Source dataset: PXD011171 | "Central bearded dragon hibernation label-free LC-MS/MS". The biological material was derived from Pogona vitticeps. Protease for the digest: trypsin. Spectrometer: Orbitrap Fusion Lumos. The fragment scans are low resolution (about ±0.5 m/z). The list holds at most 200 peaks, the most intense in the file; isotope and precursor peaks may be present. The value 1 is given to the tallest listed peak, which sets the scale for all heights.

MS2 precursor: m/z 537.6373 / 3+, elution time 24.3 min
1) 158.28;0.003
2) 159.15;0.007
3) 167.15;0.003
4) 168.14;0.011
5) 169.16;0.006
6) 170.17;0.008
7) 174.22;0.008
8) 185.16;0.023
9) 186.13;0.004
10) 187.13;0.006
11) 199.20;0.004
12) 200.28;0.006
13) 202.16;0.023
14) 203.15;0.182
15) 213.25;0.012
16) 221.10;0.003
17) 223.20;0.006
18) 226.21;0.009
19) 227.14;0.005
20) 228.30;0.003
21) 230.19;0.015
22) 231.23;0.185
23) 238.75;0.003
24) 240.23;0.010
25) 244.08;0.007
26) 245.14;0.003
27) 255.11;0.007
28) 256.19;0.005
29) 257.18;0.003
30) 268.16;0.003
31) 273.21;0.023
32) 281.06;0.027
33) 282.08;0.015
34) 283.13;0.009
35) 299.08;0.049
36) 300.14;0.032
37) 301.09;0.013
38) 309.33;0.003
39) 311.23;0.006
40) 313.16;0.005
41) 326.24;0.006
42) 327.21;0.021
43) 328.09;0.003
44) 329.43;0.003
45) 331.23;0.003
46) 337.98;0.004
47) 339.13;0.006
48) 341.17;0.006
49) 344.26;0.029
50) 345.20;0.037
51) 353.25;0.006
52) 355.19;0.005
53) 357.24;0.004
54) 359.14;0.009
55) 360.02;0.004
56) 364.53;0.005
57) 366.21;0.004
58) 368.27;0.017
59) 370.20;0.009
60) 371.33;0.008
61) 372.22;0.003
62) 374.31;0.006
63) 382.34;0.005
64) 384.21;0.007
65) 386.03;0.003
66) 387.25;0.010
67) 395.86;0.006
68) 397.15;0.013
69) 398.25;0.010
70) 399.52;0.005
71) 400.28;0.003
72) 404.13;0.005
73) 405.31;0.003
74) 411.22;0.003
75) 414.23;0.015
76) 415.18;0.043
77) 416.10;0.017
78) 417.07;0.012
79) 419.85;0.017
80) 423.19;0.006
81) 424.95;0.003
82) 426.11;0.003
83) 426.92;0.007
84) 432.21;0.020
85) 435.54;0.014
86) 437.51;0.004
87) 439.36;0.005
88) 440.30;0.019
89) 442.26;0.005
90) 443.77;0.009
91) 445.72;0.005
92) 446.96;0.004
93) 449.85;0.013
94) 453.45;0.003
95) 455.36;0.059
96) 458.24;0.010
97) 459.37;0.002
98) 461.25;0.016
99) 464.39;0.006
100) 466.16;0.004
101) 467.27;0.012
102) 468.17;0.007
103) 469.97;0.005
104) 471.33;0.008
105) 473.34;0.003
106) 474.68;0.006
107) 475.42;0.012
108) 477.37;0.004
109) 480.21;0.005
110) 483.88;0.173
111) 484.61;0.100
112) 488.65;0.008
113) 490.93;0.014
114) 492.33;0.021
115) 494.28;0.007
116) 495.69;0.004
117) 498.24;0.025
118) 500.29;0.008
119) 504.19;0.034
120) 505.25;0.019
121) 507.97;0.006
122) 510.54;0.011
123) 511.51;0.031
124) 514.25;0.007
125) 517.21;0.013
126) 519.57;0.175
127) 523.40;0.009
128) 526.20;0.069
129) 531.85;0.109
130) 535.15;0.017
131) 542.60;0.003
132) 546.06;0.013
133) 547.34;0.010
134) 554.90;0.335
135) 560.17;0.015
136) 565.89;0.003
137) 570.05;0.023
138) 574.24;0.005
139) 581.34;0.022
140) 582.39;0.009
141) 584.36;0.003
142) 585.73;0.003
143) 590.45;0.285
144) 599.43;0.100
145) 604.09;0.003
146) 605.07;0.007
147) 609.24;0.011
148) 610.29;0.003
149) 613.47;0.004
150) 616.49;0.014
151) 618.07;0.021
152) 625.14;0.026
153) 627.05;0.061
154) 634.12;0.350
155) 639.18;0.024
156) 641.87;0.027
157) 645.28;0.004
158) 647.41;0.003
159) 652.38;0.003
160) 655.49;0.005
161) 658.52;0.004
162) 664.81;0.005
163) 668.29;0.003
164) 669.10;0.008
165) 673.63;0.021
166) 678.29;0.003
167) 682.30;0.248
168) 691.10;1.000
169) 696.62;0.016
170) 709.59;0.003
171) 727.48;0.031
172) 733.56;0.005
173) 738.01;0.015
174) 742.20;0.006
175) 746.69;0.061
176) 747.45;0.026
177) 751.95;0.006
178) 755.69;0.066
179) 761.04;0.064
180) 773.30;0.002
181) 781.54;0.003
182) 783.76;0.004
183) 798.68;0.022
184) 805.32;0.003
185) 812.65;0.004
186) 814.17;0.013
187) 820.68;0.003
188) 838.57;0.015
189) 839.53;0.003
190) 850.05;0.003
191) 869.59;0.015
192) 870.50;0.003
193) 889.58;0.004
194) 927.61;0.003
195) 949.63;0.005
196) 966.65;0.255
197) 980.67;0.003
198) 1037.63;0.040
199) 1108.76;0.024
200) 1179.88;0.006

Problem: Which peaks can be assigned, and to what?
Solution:
203.15 a2
231.23 b2
327.21 b3-18
345.20 b3
415.18 b4-17
416.10 b4-17 M+1
432.21 b4
483.88 y9(2+)
519.57 y10(2+)
531.85 p-18(3+)
554.90 y11(2+)
590.45 y12(2+)
599.43 y5
634.12 y13(2+)
682.30 y14-18(2+) or y14-17(2+)
691.10 y14(2+)
727.48 y6
755.69 y15(2+)
798.68 y7
966.65 y9
1037.63 y10
1108.76 y11

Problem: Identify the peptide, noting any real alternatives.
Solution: TENSAAAPAAKPKRAK (prob. 99%)

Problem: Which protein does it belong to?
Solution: Histone H1.0 (H1-0, A0A6J0T411), residues 2 to 17.